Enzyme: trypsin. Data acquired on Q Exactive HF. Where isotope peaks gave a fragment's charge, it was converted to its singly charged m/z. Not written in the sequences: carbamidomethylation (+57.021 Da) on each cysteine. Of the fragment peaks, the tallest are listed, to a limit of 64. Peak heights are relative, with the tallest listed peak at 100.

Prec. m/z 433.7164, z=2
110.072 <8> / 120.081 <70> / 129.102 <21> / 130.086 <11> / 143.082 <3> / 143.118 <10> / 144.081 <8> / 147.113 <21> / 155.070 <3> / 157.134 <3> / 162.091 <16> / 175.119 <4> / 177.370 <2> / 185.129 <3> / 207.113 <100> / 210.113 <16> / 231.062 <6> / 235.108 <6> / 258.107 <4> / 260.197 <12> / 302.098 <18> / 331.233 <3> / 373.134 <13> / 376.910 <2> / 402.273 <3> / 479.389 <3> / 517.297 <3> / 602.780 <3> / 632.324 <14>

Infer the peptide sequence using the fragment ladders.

The precursor is at m/z 433.7164, its charge is 2+, and its neutral mass is 865.418 Da.

The y series goes from the C-terminus, and its starting value is water plus a proton (19.018):
y1 147.113: +128.095 = K
y2 260.197: +113.084 = L/I
y3 331.233: +71.036 = A
y4 402.273: +71.040 = A
y5 517.297: +115.024 = D
y6 632.324: +115.027 = D
Gap between the last y ion and the whole peptide (MH+): 234.10 = perhaps A + Y, or F + S, or H + P (order unknown)

These singly charged ions give only part of the sequence: {234.10}DDAALK. Each L may be isoleucine.

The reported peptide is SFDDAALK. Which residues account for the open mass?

- SF: calculated 234.100, observed 234.10
Calculated mass 865.418 Da; observed 865.418 Da.

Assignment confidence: 99%
Matched peaks: immonium F = 120.081, y1-H2O = 129.102, y1-NH3 = 130.086, internal AA = 143.082, y1 = 147.113, internal AL-CO = 157.134, internal AL = 185.129, a2 = 207.113, internal DD = 231.062, b2 = 235.108, internal DAA = 258.107, y2 = 260.197, internal DDA = 302.098, y3 = 331.233, internal DDAA = 373.134, y4 = 402.273, y5 = 517.297, y6 = 632.324